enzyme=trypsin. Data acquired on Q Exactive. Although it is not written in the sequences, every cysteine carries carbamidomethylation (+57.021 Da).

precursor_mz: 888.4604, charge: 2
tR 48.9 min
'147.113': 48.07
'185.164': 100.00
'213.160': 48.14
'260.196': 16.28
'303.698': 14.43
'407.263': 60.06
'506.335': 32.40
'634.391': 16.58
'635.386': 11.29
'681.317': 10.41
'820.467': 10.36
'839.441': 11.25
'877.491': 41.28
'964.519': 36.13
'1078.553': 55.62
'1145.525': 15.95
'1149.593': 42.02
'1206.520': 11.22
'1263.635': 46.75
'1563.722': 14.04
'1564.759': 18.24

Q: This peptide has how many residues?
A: 16 residues.

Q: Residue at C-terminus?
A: Lysine [K].

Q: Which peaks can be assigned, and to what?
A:
147.11 y1
260.20 y2
407.26 y3
506.34 y4
634.39 y5
820.47 y6
877.49 y7
964.52 y8
1078.55 y9
1149.59 y10
1263.64 y11
1563.72 y14
213.16 b2
681.32 b7-NH3
185.16 a2

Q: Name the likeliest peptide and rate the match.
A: LVGDQNANSGWQVFIK
ID confidence: 0.99

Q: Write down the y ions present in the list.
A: y1, y2, y3, y4, y5, y6, y7, y8, y9, y10, y11 and y14.

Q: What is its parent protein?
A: Protein translocase subunit SecY (secY, A0A9R0U649), residues 288 to 303.

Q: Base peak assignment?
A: The ion observed at m/z 185.164 is a2. It represents the first 2 residues (LV), charge 1+, minus CO.

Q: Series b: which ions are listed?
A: b2.